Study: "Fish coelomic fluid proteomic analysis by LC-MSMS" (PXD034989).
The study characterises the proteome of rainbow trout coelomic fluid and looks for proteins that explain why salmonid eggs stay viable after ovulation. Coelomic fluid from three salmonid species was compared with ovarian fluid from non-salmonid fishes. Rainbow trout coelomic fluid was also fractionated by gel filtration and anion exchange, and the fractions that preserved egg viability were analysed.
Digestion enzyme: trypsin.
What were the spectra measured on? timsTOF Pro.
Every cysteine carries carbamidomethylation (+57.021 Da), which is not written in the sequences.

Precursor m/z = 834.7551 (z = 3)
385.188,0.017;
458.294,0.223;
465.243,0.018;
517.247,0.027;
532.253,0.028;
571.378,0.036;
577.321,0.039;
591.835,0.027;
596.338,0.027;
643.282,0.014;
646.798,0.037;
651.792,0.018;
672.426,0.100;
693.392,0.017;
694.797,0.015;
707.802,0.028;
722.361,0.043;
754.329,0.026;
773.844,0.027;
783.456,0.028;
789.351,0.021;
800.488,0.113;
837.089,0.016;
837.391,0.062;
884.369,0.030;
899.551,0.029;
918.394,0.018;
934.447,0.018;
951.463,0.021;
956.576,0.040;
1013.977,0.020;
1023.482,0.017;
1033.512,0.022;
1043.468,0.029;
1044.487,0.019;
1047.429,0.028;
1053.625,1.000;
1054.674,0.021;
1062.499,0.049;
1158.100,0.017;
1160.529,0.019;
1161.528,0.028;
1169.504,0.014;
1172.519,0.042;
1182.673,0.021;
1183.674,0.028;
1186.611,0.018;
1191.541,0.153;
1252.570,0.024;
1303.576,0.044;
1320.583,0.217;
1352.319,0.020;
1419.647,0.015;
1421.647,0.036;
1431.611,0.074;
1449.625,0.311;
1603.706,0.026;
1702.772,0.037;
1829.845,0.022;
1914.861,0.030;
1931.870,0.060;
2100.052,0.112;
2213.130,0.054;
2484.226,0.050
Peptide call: MGTLYRDPQEEEPGVQTIPLTK - 99%
Formula: C109H176N28O37S
Calculated monoisotopic mass: 2501.2472 Da
Source protein: Macrophage stimulating 1 (mst1, A0A8D0A2A7)
Residues: 594-615
Order not shown by the fragments: M1-T3, Y5-R6, P19-K22
Ion assignments:
385.188,0.017 <b4-H2O>;
458.294,0.223 <y4>;
465.243,0.018 <none>;
517.247,0.027 <none>;
532.253,0.028 <internal YRDP>;
571.378,0.036 <y5>;
577.321,0.039 <none>;
591.835,0.027 <y11++>;
596.338,0.027 <internal PGVQTI>;
643.282,0.014 <none>;
646.798,0.037 <none>;
651.792,0.018 <b11-H2O++>;
672.426,0.100 <y6>;
693.392,0.017 <none>;
694.797,0.015 <none>;
707.802,0.028 <none>;
722.361,0.043 <b6>;
754.329,0.026 <none>;
773.844,0.027 <b13++>;
783.456,0.028 <y7-NH3>;
789.351,0.021 <none>;
800.488,0.113 <y7>;
837.089,0.016 <none>;
837.391,0.062 <b7>;
884.369,0.030 <none>;
899.551,0.029 <y8>;
918.394,0.018 <none>;
934.447,0.018 <b8>;
951.463,0.021 <none>;
956.576,0.040 <y9>;
1013.977,0.020 <b18-H2O++>;
1023.482,0.017 <none>;
1033.512,0.022 <none>;
1043.468,0.029 <none>;
1044.487,0.019 <b9-H2O>;
1047.429,0.028 <none>;
1053.625,1.000 <y10>;
1054.674,0.021 <none>;
1062.499,0.049 <b9>;
1158.100,0.017 <none>;
1160.529,0.019 <none>;
1161.528,0.028 <none>;
1169.504,0.014 <none>;
1172.519,0.042 <none>;
1182.673,0.021 <y11>;
1183.674,0.028 <y11 M+1>;
1186.611,0.018 <none>;
1191.541,0.153 <b10>;
1252.570,0.024 <none>;
1303.576,0.044 <none>;
1320.583,0.217 <b11>;
1352.319,0.020 <none>;
1419.647,0.015 <none>;
1421.647,0.036 <none>;
1431.611,0.074 <b12-H2O>;
1449.625,0.311 <b12>;
1603.706,0.026 <b14>;
1702.772,0.037 <b15>;
1829.845,0.022 <none>;
1914.861,0.030 <b17-NH3>;
1931.870,0.060 <b17>;
2100.052,0.112 <y18>;
2213.130,0.054 <y19>;
2484.226,0.050 <none>